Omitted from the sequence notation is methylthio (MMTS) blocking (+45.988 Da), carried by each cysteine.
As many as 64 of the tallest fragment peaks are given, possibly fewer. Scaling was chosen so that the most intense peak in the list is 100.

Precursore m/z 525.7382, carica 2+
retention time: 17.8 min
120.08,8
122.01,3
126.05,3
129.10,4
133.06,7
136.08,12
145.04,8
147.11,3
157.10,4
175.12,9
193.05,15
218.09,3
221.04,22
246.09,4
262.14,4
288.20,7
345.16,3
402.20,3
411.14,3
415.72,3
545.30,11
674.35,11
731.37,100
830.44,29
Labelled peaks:
122.01  a1
129.10  VG-CO internal
157.10  VG internal
175.12  y1
193.05  a2
221.04  b2
288.20  y2
415.72  y7(2+)
545.30  y4
674.35  y5
731.37  y6
830.44  y7
Possible peptides:
- CAVGEQELR, confident, 99%
Calculated mass: 1049.4634 Da
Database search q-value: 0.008
Protein match: Lactotransferrin (LTF, P02788)
Location: 367-375
Species: Homo sapiens
Neutral mass: 1049.462 Da

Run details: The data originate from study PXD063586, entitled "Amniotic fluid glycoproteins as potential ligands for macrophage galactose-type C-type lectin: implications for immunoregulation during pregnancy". The material is from Homo sapiens. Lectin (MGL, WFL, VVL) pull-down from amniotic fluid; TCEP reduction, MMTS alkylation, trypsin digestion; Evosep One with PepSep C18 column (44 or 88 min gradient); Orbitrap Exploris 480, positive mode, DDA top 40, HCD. Recorded for this sample: material: amniotic fluid. The digestion used trypsin. Measured on Orbitrap Exploris 480.